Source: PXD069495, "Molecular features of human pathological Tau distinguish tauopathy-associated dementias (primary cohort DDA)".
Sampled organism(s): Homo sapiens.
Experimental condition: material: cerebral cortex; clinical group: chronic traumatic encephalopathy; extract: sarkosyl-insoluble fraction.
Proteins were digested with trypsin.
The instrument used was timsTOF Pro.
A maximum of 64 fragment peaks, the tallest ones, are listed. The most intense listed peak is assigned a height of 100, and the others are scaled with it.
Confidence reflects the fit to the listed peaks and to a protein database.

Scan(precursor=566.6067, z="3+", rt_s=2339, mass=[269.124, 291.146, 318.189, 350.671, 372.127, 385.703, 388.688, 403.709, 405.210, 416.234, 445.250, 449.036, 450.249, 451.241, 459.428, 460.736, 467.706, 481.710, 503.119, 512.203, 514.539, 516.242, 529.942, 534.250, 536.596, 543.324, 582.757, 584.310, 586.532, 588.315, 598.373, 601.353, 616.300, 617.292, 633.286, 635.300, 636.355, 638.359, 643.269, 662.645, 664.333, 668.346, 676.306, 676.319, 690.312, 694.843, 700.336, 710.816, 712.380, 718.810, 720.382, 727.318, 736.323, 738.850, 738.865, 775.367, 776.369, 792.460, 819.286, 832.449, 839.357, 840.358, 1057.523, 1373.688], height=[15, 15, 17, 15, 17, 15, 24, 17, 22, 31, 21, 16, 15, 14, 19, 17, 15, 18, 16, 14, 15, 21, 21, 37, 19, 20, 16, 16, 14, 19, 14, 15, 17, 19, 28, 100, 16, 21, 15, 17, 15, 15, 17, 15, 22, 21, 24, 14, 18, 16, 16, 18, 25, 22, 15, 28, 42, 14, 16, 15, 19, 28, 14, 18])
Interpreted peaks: {"y3+": 405.210, "y4-H2O+": 516.242, "y4+": 534.250, "y5-H2O+": 617.292, "y5+": 635.300, "b6+": 712.380, "y12-H2O++": 727.318, "y12++": 736.323, "y7+": 839.357}
Best hit: LLGHYQFGM[+15.9949]TETER, probability 0.99
Modified residues: oxidation on M9; Molecular formula: C74H112N20O24S; Bonds covered: 6 of 13; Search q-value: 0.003; Species: Homo sapiens